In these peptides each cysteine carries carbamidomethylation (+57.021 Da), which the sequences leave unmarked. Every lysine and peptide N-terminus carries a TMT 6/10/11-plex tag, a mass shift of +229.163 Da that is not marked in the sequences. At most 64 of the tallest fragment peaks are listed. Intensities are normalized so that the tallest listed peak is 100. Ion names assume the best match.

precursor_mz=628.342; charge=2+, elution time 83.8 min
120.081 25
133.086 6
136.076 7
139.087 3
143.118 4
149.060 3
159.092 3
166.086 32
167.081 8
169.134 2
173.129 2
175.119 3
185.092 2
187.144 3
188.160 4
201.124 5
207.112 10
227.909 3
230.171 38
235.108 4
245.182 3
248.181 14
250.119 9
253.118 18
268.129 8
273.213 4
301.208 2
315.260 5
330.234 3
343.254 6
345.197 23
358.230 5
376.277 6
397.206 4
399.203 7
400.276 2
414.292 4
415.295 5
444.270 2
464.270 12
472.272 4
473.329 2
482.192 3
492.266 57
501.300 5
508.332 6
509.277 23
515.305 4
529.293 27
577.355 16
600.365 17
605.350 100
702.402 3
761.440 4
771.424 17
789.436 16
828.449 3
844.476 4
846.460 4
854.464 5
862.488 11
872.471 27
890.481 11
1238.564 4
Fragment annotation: y1 (166.086), y2 (253.118), b1 (345.197), b2 (492.266), b3 (605.350), b4 (702.402), b5 (789.436), b6 (890.481), y2-H2O (235.108), b5-H2O (771.424), b6-H2O (872.471), a2 (464.270), a3 (577.355), a5 (761.440), a6 (862.488), int(PS-H2O) (167.081), int(IS-CO) (173.129), int(PS) (185.092), int(IS) (201.124), Imm-F (120.081), whole tag (230.171)
Top candidate: DFLPSTISF 99%
Modifications: only the fixed ones | Molecular formula: C57[13C]4H91N10[15N]O17 | Theoretical neutral mass: 1254.6699 Da | Explained intensity: 63% | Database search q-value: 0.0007 | Cleavage: one end was not made by the enzyme

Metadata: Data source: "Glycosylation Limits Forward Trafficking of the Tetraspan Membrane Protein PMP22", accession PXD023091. organism=Homo sapiens. The study asks how N-glycosylation and ER quality control factors limit plasma membrane trafficking of PMP22 and its Charcot-Marie-Tooth disease variants. Myc-tagged wild type, glycosylation-deficient N41Q and unstable L16P PMP22 were expressed in HEK293 cells and co-immunoprecipitated with anti-myc beads; interacting proteins were quantified by TMT 6-plex against mock (untagged) controls. Recorded for this sample: strain: HEK293; material: cell lysate; treatment: anti-myc co-immunoprecipitation (PMP22 bait); extract: anti-myc immunoprecipitate; method: TMT 6-plex, MudPIT LC-MS/MS. Proteolysis: trypsin. Fragmentation technique: HCD.